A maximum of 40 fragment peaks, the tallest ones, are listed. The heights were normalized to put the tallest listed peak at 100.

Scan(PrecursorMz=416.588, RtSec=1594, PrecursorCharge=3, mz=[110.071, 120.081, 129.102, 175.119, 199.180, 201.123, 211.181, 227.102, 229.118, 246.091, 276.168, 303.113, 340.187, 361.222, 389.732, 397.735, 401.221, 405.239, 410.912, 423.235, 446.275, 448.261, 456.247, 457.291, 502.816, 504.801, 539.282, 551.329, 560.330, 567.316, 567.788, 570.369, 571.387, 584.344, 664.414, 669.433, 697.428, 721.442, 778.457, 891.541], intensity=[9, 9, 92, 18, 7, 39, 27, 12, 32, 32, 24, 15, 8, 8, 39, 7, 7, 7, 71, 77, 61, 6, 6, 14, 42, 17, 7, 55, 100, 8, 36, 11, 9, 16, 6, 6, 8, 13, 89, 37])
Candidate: KDLLGGLKFTR (confidence 0.99)
PTMs: none; Chemical formula: C57H98N16O15; Matched intensity: 72%; Backbone bonds with an ion: 10 of 10; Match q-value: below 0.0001; Neutral mass: 1246.742 Da; Order not shown by the fragments: none
Fragment annotation: immonium F (120.081); y1 (175.119); internal-DL-CO (201.123); b2-NH3 (227.102); internal-DL (229.118); y2 (276.168); b3-NH3 (340.187); y6++ (361.222); y7++ (389.732); p-NH3+++ (410.912); y3 (423.235); y8++ (446.275); y9++ (502.816); y4 (551.329); y10++ (560.330); b6-NH3 (567.316); b6 (584.344); y5 (664.414); a7 (669.433); b7 (697.428); y6 (721.442); y7 (778.457); y8 (891.541)

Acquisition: Taxonomy: Akkermansia muciniphila ATCC BAA-835. Experimental condition: strain: MucT (ATCC BAA-835); material: cells; medium: basal medium; treatment: vehicle control; time: 12 h. The proteins were cleaved with trypsin. Recorded with HCD fragmentation (instrument: Orbitrap Exploris 480).